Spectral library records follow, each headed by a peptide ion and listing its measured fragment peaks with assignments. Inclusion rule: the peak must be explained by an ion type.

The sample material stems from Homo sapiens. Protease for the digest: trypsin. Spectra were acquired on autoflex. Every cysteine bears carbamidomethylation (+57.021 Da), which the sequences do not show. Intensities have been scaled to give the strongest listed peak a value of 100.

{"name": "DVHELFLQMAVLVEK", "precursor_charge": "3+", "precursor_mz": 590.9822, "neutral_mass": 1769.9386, "peaks": [[258.141, 10, "y2-H2O"], [276.155, 9, "y2"], [415.233, 9, "internal MAVL"], [450.254, 13, "y8-H2O^2"], [481.203, 25, "b4"], [488.303, 40, "y4"], [587.372, 27, "y5"], [594.290, 27, "b5"], [658.409, 91, "y6"], [741.352, 100, "b6"], [789.452, 78, "y7"], [854.430, 33, "b7"], [917.511, 32, "y8"], [982.495, 13, "b8"]]}
Estimated confidence: 99%

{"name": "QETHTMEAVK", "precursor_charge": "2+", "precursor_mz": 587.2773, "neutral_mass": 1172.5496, "peaks": [[429.175, 10, "b7^2"], [450.220, 10, "y8-NH3^2"], [523.255, 8, "y9^2"], [577.304, 10, "y5"], [578.269, 17, "p-H2O^2"], [578.768, 100, "p-NH3^2"], [711.276, 11, "b6-NH3"], [815.406, 9, "y7"], [839.334, 9, "b7-H2O"], [910.369, 10, "b8-H2O"], [911.360, 31, "b8-NH3"], [916.457, 16, "y8"], [928.366, 17, "b8"], [1009.438, 7, "b9-H2O"], [1010.427, 21, "b9-NH3"], [1045.492, 10, "y9"]]}
Estimated confidence: 99%

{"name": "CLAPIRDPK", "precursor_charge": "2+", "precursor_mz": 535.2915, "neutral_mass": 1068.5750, "peaks": [[244.166, 8, "y2"], [246.123, 15, "a2"], [345.160, 11, "b3"], [385.220, 7, "internal IRD"], [482.269, 15, "internal PIRD"], [725.427, 100, "y6"], [779.442, 7, "y7-NH3"], [796.462, 65, "y7"], [809.391, 12, "b7-NH3"], [826.422, 94, "b7"], [909.562, 15, "y8"]]}
Estimated confidence: 99%

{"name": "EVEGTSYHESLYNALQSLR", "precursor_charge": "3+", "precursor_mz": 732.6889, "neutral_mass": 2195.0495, "peaks": [[498.212, 16, "b5-H2O"], [503.293, 100, "y4"], [616.375, 62, "y5"], [687.411, 56, "y6"], [715.869, 17, "y12^2"], [781.839, 37, "b14-H2O^2"], [801.459, 78, "y7"], [919.948, 42, "y16^2"], [920.455, 84, "y16^2 M+1"], [964.516, 37, "y8"], [975.469, 26, "y17-H2O^2"], [984.472, 47, "y17^2"], [984.974, 66, "y17^2 M+1"], [1164.630, 19, "y10"], [1214.535, 26, "b11-H2O"]]}
Estimated confidence: 99%